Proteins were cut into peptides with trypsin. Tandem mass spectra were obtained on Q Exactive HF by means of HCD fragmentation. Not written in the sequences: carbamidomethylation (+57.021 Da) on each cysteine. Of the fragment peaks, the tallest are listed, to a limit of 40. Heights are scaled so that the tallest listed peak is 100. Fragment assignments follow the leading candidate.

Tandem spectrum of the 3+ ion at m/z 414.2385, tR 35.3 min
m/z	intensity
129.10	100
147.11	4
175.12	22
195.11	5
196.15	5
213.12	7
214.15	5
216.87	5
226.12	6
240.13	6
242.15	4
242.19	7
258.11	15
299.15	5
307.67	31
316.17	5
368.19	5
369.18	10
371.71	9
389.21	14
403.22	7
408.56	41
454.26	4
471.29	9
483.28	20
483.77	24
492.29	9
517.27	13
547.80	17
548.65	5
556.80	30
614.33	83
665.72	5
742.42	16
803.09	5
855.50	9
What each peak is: {"175.12": "y1", "195.11": "y3++", "214.15": "int(QI-CO)", "226.12": "int(PQ)", "240.13": "b2-H2O", "242.15": "int(QI)", "242.19": "int(IK)", "258.11": "int(EQ)", "299.15": "y5-NH3++", "307.67": "y5++", "368.19": "b3-H2O", "369.18": "b3-NH3", "371.71": "y6++", "389.21": "y3", "408.56": "prec-NH3+++", "483.28": "y8-H2O++", "483.77": "y8-NH3++", "492.29": "y8++", "517.27": "y4", "547.80": "y9-H2O++", "556.80": "y9++", "614.33": "y5", "742.42": "y6", "855.50": "y7"}
Candidates, best first:
- KEQIKPQVDR (confidence 99%)
Mods: none
Molecular formula: C53H93N17O17
Calculated mass: 1239.6935 Da
Intensity explained: 71%
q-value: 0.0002
Residues whose order the peaks leave open: V8-D9